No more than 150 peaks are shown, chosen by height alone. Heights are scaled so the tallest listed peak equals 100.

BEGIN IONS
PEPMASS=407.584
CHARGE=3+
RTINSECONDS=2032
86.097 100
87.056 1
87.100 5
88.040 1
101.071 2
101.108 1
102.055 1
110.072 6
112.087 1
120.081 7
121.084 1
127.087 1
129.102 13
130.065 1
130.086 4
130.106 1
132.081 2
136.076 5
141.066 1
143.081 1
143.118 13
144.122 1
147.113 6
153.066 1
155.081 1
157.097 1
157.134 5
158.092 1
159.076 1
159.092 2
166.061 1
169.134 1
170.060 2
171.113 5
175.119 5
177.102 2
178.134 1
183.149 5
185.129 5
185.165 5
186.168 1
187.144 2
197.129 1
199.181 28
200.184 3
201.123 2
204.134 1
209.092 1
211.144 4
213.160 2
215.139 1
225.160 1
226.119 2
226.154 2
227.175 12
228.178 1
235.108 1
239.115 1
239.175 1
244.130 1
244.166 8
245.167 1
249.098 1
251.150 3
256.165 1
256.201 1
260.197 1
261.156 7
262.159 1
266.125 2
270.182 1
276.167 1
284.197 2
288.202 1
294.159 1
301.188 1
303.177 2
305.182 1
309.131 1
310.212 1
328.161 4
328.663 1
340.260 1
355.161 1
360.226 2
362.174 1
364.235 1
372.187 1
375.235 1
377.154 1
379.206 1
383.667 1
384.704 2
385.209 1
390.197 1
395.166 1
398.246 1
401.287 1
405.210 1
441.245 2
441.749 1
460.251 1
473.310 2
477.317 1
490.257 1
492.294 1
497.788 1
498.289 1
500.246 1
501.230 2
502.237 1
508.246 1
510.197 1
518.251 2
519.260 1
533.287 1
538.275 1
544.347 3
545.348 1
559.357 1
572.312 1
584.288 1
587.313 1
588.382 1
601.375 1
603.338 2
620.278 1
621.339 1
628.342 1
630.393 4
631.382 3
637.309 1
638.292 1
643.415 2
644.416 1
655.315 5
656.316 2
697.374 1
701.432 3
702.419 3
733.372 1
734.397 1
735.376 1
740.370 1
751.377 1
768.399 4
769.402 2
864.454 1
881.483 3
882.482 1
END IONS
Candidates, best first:
  ILILLHQENK, high, 99%
Elemental formula: C56H97N15O15 | Calculated monoisotopic mass: 1219.7289 Da | Explained intensity: 59% | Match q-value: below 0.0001 | Protein: Proteasome subunit alpha type (PHATRDRAFT_5685, B7GCR3) | Organism: Phaeodactylum tricornutum
Explained peaks:
mz,ion
147.113,y1
261.156,y2
390.197,y3
655.315,y5
328.161,y5 2+
768.399,y6
384.704,y6 2+
881.483,y7
441.245,y7 2+
497.788,y8 2+
227.175,b2
340.260,b3
129.102,y1-H2O
130.086,y1-NH3
244.130,y2-NH3
372.187,y3-H2O
500.246,y4-H2O
501.230,y4-NH3
637.309,y5-H2O
638.292,y5-NH3
751.377,y6-NH3
864.454,y7-NH3
199.181,a2
251.150,LH internal
266.125,HQ internal
364.235,LLH internal
377.154,HQE-H2O internal
379.206,LHQ internal
395.166,HQE internal
477.317,ILLH internal
492.294,LLHQ internal
86.097,Imm-L/I
87.056,Imm-N
101.071,Imm-Q
101.108,Imm-K
102.055,Imm-E
110.072,Imm-H
87.100,Imm-L/I M+1
130.106,y1-H2O M+1
200.184,a2 M+1
228.178,b2 M+1
262.159,y2 M+1
328.663,y5 2+ M+1
441.749,y7 2+ M+1
498.289,y8 2+ M+1
502.237,y4-NH3 M+1
656.316,y5 M+1
769.402,y6 M+1
882.482,y7 M+1
Further peaks fit a co-eluting peptide: GLVALVNK/2 at m/z 407.26, with b2 171.113, b3 270.182, y3 360.226, y4 473.310, y5 544.347, y6 643.415

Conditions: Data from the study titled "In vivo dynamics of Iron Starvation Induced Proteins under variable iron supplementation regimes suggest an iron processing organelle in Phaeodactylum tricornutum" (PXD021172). Taxonomy: Phaeodactylum tricornutum. Sample details: material: cells. Peptides were generated by digestion with trypsin. Acquired on Q Exactive Plus.